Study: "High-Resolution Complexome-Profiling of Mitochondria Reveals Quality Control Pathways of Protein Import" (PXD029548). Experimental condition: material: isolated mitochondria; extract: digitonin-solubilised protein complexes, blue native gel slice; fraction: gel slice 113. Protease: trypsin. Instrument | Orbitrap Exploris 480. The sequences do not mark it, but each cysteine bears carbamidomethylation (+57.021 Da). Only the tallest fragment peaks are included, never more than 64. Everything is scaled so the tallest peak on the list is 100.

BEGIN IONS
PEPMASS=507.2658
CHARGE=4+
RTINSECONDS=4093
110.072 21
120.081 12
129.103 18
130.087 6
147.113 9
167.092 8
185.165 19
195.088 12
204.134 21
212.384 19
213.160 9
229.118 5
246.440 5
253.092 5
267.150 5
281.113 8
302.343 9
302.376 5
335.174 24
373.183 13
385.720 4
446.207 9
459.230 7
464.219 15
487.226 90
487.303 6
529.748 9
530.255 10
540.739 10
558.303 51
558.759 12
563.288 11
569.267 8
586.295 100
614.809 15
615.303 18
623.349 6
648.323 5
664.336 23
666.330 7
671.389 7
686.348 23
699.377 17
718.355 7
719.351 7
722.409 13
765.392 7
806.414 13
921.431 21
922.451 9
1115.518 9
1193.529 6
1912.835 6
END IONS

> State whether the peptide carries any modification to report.
The answer is no.

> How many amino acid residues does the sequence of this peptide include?
Its length is 19 residues.

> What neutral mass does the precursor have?
2025.034 Da, from (m/z − 1.00728) × 4.

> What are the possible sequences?
RSENVIVLGHDGSVVEMGK
Confidence: 99%

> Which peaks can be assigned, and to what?
586.295 = b5; 487.226 = b4; 558.303 = a5; 335.174 = y3; 664.336 = y13 2+; 110.072 = H immonium; 921.431 = y9; 204.134 = y2; 185.165 = int(VI-CO); 129.103 = y1-H2O; 699.377 = b6; 614.809 = y12 2+; 464.219 = y4; 373.183 = b3; 806.414 = y8; 195.088 = int(GH); 563.288 = y5; 529.748 = y10 2+; 1115.518 = y11; 147.113 = y1; 446.207 = y4-H2O; 213.160 = int(VI); 569.267 = b5-NH3; 167.092 = int(GH-CO); 459.230 = a4; 671.389 = a6; 130.087 = y1-NH3; 229.118 = int(VE); 253.092 = int(HD)